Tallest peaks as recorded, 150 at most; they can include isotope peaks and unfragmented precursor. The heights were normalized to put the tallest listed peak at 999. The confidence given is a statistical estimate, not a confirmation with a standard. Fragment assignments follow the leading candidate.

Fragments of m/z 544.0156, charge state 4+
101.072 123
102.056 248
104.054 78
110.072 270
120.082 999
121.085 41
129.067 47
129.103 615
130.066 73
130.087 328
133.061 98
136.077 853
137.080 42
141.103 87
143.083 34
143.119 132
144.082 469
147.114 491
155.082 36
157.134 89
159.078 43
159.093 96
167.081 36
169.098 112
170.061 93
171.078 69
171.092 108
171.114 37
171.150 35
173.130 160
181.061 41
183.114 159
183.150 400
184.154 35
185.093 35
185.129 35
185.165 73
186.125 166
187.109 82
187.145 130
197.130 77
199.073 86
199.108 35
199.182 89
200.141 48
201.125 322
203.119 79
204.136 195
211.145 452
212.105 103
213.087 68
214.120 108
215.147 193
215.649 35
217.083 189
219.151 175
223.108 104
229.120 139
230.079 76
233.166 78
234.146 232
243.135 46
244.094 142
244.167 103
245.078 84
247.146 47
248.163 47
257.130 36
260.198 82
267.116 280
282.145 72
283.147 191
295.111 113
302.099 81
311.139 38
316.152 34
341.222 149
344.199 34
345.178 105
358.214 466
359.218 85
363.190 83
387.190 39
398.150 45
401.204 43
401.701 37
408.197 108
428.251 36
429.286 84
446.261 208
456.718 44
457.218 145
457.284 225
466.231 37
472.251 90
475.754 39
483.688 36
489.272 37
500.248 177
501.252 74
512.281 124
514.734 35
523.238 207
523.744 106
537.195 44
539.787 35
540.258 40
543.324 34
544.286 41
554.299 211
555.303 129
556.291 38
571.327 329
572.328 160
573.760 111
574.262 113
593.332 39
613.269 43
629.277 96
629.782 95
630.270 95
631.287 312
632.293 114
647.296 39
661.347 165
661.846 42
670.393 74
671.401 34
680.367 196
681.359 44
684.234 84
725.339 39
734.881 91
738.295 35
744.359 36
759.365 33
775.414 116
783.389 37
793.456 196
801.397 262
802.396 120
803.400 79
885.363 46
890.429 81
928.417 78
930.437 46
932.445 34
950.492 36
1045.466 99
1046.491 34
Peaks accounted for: 147.114 (y1), 234.146 (y2), 363.190 (y3), 500.248 (y4), 631.287 (y5), 316.152 (y5^2), 801.397 (y7), 401.204 (y7^2), 930.437 (y8), 1045.466 (y9), 523.238 (y9^2), 573.760 (y10^2), 211.145 (b2), 358.214 (b3), 457.284 (b4), 571.327 (b5), 670.393 (b6), 129.103 (y1-H2O), 130.087 (y1-NH3), 345.178 (y3-H2O), 783.389 (y7-H2O), 456.718 (y8-H2O^2), 629.277 (y11-NH3^2), 554.299 (b5-NH3), 183.150 (a2), 429.286 (a4), 302.099 (int N(deam)EG), 398.150 (int MHE), 101.072 (immonium Q), 102.056 (immonium E), 104.054 (immonium M), 110.072 (immonium H), 120.082 (immonium F), 121.085 (immonium F isotope), 184.154 (a2 isotope), 359.218 (b3 isotope), 501.252 (y4 isotope), 523.744 (y9^2 isotope), 555.303 (b5-NH3 isotope), 572.328 (b5 isotope), 574.262 (y10^2 isotope), 629.782 (y11-NH3^2 isotope), 632.293 (y5 isotope), 671.401 (b6 isotope), 802.396 (y7 isotope), 803.400 (y7 2nd isotope)
Best candidate: PLFVNVNDQTN(deam)EGIMHESK
Conf.: firm, 99%
Elemental formula: C93H145N25O33S; Cleavages seen: 14 of 18; Observed mass: 2172.033 Da

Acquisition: Sample from Homo sapiens. Cleavage enzyme: trypsin. Fragmentation was done with HCD.